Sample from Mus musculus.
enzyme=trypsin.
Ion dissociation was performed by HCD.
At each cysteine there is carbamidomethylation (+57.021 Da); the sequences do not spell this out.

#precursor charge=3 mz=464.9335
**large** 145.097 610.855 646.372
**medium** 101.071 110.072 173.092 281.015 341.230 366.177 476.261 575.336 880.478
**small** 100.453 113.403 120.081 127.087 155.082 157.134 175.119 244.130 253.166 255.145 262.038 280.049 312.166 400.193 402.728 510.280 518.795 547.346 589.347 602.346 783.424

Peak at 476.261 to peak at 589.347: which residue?
Subtraction gives 113.086, which matches the residue mass of leucine or isoleucine (L/I) (113.084).

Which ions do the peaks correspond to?
110.072 is immonium H | 120.081 is immonium F | 145.097 is a2 | 155.082 is b2-H2O | 173.092 is b2 | 175.119 is y1 | 244.130 is b3 | 255.145 is y2-NH3 | 312.166 is y3-NH3 | 341.230 is int AIR | 402.728 is b8(2+) | 476.261 is y4 | 510.280 is y9-NH3(2+) | 518.795 is y9(2+) | 575.336 is y10(2+) | 589.347 is y5 | 602.346 is y11-NH3(2+) | 610.855 is y11(2+) | 646.372 is y6 | 783.424 is y7 | 880.478 is y8

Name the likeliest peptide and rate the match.
TAAIRPHGIFGPR (secure, 99%)

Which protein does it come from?
Sterol-4-alpha-carboxylate 3-dehydrogenase, decarboxylating (Nsdhl, Q9R1J0), residues 184 to 196.

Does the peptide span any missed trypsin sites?
No site was missed.

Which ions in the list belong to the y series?
y1, y4, y5, y6, y7, y8, y9, y10 and y11.

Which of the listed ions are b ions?
b2, b3 and b8.